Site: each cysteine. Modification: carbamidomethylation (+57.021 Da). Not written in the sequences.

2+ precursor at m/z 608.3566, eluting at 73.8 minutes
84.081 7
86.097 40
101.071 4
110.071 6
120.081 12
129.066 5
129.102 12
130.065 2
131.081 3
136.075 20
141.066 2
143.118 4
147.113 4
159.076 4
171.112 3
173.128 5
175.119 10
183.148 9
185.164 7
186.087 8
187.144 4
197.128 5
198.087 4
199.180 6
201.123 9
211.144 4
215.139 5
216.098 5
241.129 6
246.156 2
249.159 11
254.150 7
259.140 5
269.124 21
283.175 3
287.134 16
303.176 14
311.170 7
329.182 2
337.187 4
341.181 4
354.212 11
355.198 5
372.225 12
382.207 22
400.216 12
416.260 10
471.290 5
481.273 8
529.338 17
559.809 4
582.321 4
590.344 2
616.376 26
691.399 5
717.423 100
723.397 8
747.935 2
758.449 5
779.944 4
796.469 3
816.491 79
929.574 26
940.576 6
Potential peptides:
1) AGGTLVTSLLGAR (very strong)
Mods: none
Error: +0.3 ppm
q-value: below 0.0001
Source protein: Carboxylesterase type B domain-containing protein (100121165, A0A7M7G691)
Residues: 443-455
Protein's organism: Nasonia vitripennis
Stretches of unproven order: A1-G2, S8-L9
What each peak is: Imm-L/I 86.097, a2 101.071, b2 129.066, int(GT-CO) 131.081, int(GT-H2O) 141.066, int(LG-CO) 143.118, int(GT) 159.076, int(LG) 171.112, int(VT-CO) 173.128, y1 175.119, b3 186.087, int(TL-CO) 187.144, int(TL-H2O) 197.128, int(GGT-H2O) 198.087, int(VT) 201.123, int(TL) 215.139, int(GGT) 216.098, y2 246.156, a4 259.140, b4-H2O 269.124, b4 287.134, y3 303.176, int(GGTL) 329.182, a5 372.225, b5-H2O 382.207, b5 400.216, y4 416.260, b6-H2O 481.273, b7-H2O 582.321, y6 616.376, y7 717.423, y8 816.491, y9 929.574

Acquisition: Origin (species): Nasonia vitripennis. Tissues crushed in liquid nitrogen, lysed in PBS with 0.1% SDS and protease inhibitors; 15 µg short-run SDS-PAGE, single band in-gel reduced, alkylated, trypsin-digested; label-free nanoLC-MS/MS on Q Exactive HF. Cleaved with trypsin. For these measurements the instrument was Q Exactive HF.